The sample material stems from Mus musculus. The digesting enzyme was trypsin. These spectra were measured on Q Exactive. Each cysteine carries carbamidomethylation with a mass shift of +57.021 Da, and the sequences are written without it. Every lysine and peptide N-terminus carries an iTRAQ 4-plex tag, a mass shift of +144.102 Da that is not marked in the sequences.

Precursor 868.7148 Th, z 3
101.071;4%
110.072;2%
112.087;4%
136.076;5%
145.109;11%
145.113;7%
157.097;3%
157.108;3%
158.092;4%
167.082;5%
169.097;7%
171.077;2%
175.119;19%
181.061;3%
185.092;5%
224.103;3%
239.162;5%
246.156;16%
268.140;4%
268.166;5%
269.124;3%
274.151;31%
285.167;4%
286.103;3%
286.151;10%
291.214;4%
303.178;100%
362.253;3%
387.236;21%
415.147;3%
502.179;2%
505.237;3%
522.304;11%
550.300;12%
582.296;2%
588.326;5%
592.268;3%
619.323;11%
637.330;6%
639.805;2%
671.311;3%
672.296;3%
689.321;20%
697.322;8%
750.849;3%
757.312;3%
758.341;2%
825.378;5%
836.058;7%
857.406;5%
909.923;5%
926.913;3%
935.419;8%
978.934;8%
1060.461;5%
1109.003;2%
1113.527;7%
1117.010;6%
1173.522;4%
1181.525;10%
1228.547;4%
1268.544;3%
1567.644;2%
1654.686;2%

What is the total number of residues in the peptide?
Residues: 22.

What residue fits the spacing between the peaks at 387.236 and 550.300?
The gap equals 163.064 and corresponds to tyrosine (Y), which has a residue mass of 163.063.

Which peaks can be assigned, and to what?
101.071 [immonium Q], 112.087 [immonium R-NH3], 136.076 [immonium Y], 145.109 [intact tag], 157.097 [int SP-CO], 157.108 [y1-H2O], 158.092 [y1-NH3], 167.082 [int SP-H2O], 175.119 [y1], 185.092 [int SP], 246.156 [a1], 274.151 [b1], 285.167 [y2-H2O], 286.151 [y2-NH3], 303.178 [y2], 387.236 [b2], 505.237 [y4], 522.304 [a3], 550.300 [b3], 582.296 [b9++], 592.268 [y5], 619.323 [b4-H2O], 637.330 [b4], 639.805 [b10++], 671.311 [y6-H2O], 672.296 [y6-NH3], 689.321 [y6], 697.322 [b11++], 758.341 [y7-H3PO4], 825.378 [b14++], 836.058 [prec-H3PO4+++], 857.406 [y8-H3PO4], 935.419 [y18-H3PO4++], 978.934 [y19-H3PO4++], 1060.461 [y20-H3PO4++], 1113.527 [y11-H3PO4], 1117.010 [y21-H3PO4++], 1228.547 [y12-H3PO4]

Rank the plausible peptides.
- ELYSPSGERDDAGQVS(ph)PSSDQR | almost certain, 99%